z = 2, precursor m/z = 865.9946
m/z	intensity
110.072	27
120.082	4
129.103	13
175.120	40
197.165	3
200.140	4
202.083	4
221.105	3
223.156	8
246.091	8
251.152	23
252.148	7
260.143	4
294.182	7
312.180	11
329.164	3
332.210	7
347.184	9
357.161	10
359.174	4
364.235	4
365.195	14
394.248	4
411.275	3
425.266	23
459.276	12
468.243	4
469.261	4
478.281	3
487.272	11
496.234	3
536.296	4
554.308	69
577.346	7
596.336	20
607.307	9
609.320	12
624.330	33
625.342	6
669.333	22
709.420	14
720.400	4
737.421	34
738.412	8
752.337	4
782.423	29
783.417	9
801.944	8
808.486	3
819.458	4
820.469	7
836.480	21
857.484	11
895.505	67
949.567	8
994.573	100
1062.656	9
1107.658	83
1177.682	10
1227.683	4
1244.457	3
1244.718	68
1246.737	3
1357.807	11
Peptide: KMNLHLVLIDELHR [0.99]
Elemental formula: C77H131N23O20S | Matched intensity: 86% | Backbone bonds with an ion: 13 of 13 | Taxon: Homo sapiens | Measured neutral mass: 1729.975 Da
Matched peaks: y8 994.573 | y9 1107.658 | y4 554.308 | y10 1244.718 | y7 895.505 | y1 175.120 | b6 737.421 | b5 624.330 | y6 782.423 | immonium H 110.072 | int LH 251.152 | y3 425.266 | y5 669.333 | b7 836.480 | a5 596.336 | a6 709.420 | int NLH 365.195 | a4 459.276 | y11 1357.807 | y2 312.180 | b4 487.272 | precursor-NH3^2+ 857.484 | b10 1177.682 | b3-NH3 357.161 | b5-NH3 607.307 | b9 1062.656 | int LH-CO 223.156 | int MN 246.091 | b8 949.567 | y13^2+ 801.944 | b6-NH3 720.400 | b4-H2O 469.261 | int MNL 359.174 | y4-H2O 536.296 | b2 260.143 | y10-NH3 1227.683 | int LHL 364.235 | b7-NH3 819.458 | int MNLH 496.234 | int NLHL 478.281 | a7 808.486

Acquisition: The material is from Homo sapiens. Proteolysis: trypsin. Precursors were fragmented using HCD.